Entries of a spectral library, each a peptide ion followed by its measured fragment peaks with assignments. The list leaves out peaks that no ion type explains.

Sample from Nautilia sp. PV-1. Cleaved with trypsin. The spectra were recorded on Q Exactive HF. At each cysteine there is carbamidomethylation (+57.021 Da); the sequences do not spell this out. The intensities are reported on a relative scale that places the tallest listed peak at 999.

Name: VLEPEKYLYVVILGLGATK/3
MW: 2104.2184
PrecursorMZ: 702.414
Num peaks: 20
129.102 67 y1-H2O
136.076 401 immonium Y
147.113 61 y1
185.165 566 a2
213.160 412 b2
248.160 110 y2
342.202 70 b3
355.197 102 internal PEK
376.219 227 y4
489.301 98 y5
546.324 999 y6
659.407 749 y7
772.494 530 y8
794.407 122 internal PEKYLY
871.558 345 y9
970.625 111 y10
972.538 284 b8
1135.603 191 b9
1234.665 348 b10
1333.743 203 b11
Est. probability: 99%

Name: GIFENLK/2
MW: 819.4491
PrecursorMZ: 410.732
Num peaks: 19
120.081 284 immonium F
129.102 156 y1-H2O
130.086 60 y1-NH3
143.118 999 a2
147.112 161 y1
171.112 53 b2
200.139 67 internal NL-CO
228.134 15 internal NL
244.092 31 internal EN
249.123 64 internal FE-CO
260.196 93 y2
277.118 150 internal FE
357.212 30 y3-NH3
374.239 154 y3
391.160 218 internal FEN
485.271 33 y4-H2O
503.280 134 y4
504.244 32 internal IFEN
650.349 472 y5
Est. probability: 98%

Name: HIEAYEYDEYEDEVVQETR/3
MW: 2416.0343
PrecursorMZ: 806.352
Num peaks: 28
102.055 151 immonium E
110.072 57 immonium H
136.076 999 immonium Y
175.119 194 y1
223.155 75 a2
245.077 263 internal DE
251.151 93 b2
276.167 372 y2
279.098 80 internal YD
293.114 157 internal YE
405.210 179 y3
408.140 267 internal EYD
451.231 87 b4
533.268 513 y4
537.182 69 internal EYDE
614.296 141 b5
632.335 776 y5
715.342 68 a6
731.404 424 y6
743.334 377 b6
860.449 97 y7
906.401 136 b7
975.471 507 y8
1021.423 236 b8
1104.517 302 y9
1150.468 520 b9
1267.579 178 y10
1313.525 69 b10
Est. probability: 99%

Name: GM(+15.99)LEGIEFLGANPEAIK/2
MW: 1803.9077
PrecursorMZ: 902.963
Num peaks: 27
129.102 252 y1-H2O
130.086 70 y1-NH3
147.113 67 y1
205.064 759 b2
227.103 89 internal PE
243.134 225 internal LE
298.140 72 internal PEA
300.155 203 internal LEG
318.148 400 b3
331.233 74 y3
383.193 98 b4-CH4SO
486.201 148 b5-H2O
504.211 98 b5
553.298 255 b6-CH4SO
557.329 763 y5
589.302 170 a6
617.291 138 b6
671.370 206 y6
742.409 182 y7
799.430 970 y8
865.451 92 y16-H2O 2+
912.511 353 y9
1059.580 645 y10
1188.626 999 y11
1301.705 91 y12
1358.739 468 y13
1487.772 195 y14
Est. probability: 99%

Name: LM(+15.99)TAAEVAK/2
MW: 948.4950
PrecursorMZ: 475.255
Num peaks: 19
129.102 488 y1-H2O
130.086 230 y1-NH3
147.113 457 y1
197.128 58 b2-CH4SO
200.139 67 y2-H2O
218.150 425 y2
261.126 201 b2
272.124 56 internal AAE
298.175 63 b3-CH4SO
300.156 78 internal AEV
317.219 344 y3
371.192 59 internal AAEV
373.172 279 internal TAAE
443.256 62 prec-CH4SO 2+
517.298 235 y5
588.334 344 y6
689.383 999 y7
772.419 97 y8-CH4SO
836.419 80 y8
Est. probability: 99%